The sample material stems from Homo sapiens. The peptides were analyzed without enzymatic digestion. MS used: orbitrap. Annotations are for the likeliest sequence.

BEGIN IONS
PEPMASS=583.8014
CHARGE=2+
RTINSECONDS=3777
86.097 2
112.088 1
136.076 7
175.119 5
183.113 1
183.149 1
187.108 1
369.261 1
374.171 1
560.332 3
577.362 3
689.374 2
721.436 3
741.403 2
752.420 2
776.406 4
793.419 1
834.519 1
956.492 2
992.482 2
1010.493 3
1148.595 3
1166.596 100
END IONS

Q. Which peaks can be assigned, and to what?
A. 175.119 [y1+], 577.362 [y4+], 793.419 [y6+], 956.492 [y7+], 374.171 [b3+], 992.482 [b8+], 560.332 [y4-NH3+], 689.374 [y5-NH3+], 776.406 [y6-NH3+], 183.113 [a2+], 1166.596 [precursor+], 112.088 [imm. R-NH3], 136.076 [imm. Y]

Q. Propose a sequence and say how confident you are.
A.
1) (pyro)-QVYSEFVRR - 0.99

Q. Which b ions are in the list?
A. b3 and b8.

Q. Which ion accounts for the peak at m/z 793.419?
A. Identity of m/z 793.419: y6+ - the last 6 residues (SEFVRR), charge 1+.

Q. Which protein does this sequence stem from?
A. Retinaldehyde dehydrogenase 3 (ALDH1A3, P47895), residues 325 to 333.

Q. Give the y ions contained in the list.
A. y1, y4, y6 and y7.